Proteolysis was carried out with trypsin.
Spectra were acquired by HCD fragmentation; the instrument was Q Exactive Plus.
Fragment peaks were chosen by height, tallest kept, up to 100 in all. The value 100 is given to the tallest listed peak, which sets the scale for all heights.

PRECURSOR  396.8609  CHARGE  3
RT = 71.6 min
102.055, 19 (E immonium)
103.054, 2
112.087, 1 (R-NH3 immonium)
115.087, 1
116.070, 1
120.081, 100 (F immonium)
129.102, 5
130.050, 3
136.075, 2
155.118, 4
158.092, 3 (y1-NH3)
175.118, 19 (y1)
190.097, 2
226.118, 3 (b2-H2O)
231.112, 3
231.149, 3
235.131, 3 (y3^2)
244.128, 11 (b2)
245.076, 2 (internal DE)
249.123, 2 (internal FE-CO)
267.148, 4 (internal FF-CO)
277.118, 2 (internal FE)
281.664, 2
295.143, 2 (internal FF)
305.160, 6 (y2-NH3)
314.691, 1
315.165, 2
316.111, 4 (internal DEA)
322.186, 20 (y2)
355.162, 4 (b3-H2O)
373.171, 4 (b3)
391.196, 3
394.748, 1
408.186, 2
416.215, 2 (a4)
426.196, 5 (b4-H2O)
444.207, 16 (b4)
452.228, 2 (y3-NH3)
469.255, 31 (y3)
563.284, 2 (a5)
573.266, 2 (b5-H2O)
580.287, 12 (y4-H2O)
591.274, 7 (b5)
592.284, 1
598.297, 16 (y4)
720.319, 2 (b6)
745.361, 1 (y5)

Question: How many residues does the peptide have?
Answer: Residues: 9.

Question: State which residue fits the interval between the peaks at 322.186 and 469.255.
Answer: The gap comes to 147.069. The residue that fits is phenylalanine (F), residue mass 147.068.

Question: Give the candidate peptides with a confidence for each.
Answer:
1) KDEAFEFFR: 99%

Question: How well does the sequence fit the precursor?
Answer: Theoretical m/z 396.8610; mass error -0.2 ppm.